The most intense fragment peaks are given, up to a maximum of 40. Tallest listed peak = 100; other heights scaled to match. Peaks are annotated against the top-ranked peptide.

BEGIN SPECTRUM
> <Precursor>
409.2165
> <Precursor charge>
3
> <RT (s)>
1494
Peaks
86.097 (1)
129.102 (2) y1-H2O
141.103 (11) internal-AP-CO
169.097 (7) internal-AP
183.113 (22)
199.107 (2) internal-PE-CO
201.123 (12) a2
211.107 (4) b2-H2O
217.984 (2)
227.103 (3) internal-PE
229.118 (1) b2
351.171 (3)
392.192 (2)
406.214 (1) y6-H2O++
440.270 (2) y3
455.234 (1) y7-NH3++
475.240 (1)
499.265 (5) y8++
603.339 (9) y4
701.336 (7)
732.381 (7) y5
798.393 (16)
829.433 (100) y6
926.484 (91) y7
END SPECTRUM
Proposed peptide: EVAPPEYHRK
P(correct): 0.99
Modified residues: none | Formula: C55H84N16O16 | Monoisotopic mass: 1224.6251 Da | Mass error: +2.1 ppm | Backbone bonds with an ion: 6 of 9

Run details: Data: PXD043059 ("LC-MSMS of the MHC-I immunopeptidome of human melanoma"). This sample is of Homo sapiens origin. Sample conditions: extract: MHC class I immunoprecipitated peptides. Enzyme: none (no digestion step). Acquisition was done on orbitrap.